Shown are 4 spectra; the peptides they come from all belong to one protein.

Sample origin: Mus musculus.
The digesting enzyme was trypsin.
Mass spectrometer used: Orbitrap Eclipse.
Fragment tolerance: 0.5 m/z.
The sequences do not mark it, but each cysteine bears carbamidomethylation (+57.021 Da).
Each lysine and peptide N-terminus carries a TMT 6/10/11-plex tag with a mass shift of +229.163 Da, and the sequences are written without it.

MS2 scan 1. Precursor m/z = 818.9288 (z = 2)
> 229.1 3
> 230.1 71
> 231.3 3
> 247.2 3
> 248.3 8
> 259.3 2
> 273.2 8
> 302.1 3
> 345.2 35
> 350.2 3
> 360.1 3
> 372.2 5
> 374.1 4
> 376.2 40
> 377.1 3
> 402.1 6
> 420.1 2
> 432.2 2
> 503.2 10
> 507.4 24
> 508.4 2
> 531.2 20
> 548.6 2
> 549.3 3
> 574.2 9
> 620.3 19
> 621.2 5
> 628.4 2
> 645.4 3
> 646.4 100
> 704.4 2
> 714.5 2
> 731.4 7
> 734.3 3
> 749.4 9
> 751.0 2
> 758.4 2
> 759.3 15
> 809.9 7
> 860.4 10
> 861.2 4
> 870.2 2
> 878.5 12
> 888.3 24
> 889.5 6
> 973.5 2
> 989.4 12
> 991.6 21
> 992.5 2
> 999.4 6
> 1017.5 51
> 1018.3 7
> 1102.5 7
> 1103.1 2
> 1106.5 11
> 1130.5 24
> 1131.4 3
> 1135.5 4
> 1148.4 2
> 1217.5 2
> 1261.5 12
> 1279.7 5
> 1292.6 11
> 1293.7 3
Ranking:
* DGEDLEELMK | confident
Peak identities: 345.2 = b1, 376.2 = y1, 377.1 = y1 M+1, 402.1 = b2, 503.2 = a3, 507.4 = y2, 508.4 = y2 M+1, 531.2 = b3, 620.3 = y3, 621.2 = y3 M+1, 628.4 = b4-H2O, 646.4 = b4, 749.4 = y4, 759.3 = b5, 809.9 = precursor-H2O^2, 860.4 = y5-H2O or a6, 878.5 = y5, 888.3 = b6, 889.5 = b6 M+1, 973.5 = y6-H2O, 989.4 = a7, 991.6 = y6, 992.5 = y6 M+1, 999.4 = b7-H2O, 1017.5 = b7, 1018.3 = b7 M+1, 1106.5 = y7, 1130.5 = b8, 1131.4 = b8 M+1, 1261.5 = b9, 1292.6 = y9, 1293.7 = y9 M+1

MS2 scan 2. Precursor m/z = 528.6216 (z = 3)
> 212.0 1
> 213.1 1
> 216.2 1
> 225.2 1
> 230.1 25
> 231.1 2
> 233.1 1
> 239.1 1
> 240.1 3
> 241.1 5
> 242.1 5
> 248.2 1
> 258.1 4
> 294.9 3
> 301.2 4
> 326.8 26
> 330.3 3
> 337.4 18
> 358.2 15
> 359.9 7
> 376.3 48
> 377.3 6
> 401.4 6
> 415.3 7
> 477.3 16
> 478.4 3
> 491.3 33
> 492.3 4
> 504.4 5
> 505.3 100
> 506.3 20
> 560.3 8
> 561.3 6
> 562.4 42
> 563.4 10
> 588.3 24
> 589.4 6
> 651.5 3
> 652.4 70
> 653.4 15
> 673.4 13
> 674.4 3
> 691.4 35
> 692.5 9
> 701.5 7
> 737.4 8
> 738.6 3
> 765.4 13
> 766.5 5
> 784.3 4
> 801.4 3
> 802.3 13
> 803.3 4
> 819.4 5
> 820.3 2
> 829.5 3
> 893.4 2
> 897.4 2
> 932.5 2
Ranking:
* AGFM(ox)LQEADK | confident
Peak identities: 301.2 = b1, 326.8 = b4^2, 330.3 = a2, 358.2 = b2, 376.3 = y1, 377.3 = y1 M+1, 477.3 = a3, 491.3 = y2, 492.3 = y2 M+1, 505.3 = b3, 506.3 = b3 M+1, 562.4 = y3, 563.4 = y3 M+1, 652.4 = b4, 653.4 = b4 M+1, 673.4 = y4-H2O, 691.4 = y4, 692.5 = y4 M+1, 765.4 = b5, 766.5 = b5 M+1, 819.4 = y5, 820.3 = y5 M+1, 893.4 = b6, 932.5 = y6

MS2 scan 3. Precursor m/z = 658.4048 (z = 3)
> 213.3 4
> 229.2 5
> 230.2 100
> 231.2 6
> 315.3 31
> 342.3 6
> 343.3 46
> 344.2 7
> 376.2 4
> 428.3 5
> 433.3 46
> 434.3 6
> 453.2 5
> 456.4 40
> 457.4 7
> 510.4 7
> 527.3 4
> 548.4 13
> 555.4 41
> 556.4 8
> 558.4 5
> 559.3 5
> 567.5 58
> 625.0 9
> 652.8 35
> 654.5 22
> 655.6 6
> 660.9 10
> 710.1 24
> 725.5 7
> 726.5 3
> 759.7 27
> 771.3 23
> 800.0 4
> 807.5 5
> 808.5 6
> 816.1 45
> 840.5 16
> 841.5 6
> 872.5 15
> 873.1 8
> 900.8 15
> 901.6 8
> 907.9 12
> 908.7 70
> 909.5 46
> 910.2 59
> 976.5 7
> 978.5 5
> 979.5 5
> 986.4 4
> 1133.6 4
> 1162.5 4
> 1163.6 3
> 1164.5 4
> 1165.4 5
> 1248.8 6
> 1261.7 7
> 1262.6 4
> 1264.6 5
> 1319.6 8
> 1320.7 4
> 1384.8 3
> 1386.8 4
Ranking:
* ILVVADNNKDGK | confident
Peak identities: 315.3 = a1, 343.3 = b1, 376.2 = y1, 428.3 = a2, 433.3 = y2, 434.3 = y2 M+1, 456.4 = b2, 457.4 = b2 M+1, 510.4 = y5^2, 527.3 = a3, 548.4 = y3, 555.4 = b3, 556.4 = b3 M+1, 558.4 = y6-H2O^2, 567.5 = y6^2, 625.0 = y7^2, 654.5 = b4, 655.6 = b4 M+1, 710.1 = y9^2, 725.5 = b5, 726.5 = b5 M+1, 759.7 = y10^2, 771.3 = b10^2, 816.1 = y11^2, 840.5 = b6, 841.5 = b6 M+1, 1133.6 = y6, 1248.8 = y7, 1319.6 = y8, 1320.7 = y8 M+1

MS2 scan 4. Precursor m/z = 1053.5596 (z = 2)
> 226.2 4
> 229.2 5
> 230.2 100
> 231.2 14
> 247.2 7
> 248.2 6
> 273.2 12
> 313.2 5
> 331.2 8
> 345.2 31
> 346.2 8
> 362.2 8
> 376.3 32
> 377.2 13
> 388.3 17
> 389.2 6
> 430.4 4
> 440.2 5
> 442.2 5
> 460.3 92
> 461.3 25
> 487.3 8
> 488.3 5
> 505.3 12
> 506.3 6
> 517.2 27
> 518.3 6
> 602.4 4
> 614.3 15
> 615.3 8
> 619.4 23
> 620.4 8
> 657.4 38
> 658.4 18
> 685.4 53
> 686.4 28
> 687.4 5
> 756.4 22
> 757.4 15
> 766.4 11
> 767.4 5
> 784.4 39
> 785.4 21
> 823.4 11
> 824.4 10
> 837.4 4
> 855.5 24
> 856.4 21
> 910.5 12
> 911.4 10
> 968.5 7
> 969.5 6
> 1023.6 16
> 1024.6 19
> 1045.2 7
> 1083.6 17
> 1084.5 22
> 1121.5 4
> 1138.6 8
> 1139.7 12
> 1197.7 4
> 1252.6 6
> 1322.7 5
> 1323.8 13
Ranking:
* DDGPAVAIDLSGFNEK | confident
Peak identities: 345.2 = b1, 376.3 = y1, 442.2 = b2-H2O, 460.3 = b2, 461.3 = b2 M+1, 487.3 = y2-H2O, 505.3 = y2, 517.2 = b3, 518.3 = b3 M+1, 602.4 = y3-NH3, 614.3 = b4, 615.3 = b4 M+1, 619.4 = y3, 620.4 = y3 M+1, 657.4 = a5, 685.4 = b5, 686.4 = b5 M+1, 756.4 = a6, 766.4 = y4 or b6-H2O, 784.4 = b6, 785.4 = b6 M+1, 823.4 = y5, 837.4 = b7-H2O, 855.5 = b7, 910.5 = y6, 968.5 = b8, 1023.6 = y7, 1083.6 = b9, 1121.5 = y8-NH3, 1138.6 = y8

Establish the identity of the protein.
Plastin-1 (Pls1, Q3V0K9).

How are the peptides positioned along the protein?
ILVVADNNKDGK (59-70), DGEDLEELMK (256-265), DDGPAVAIDLSGFNEK (315-330), AGFMLQEADK (336-345).

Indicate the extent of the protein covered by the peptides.
48 of 630 amino acid residues (8%).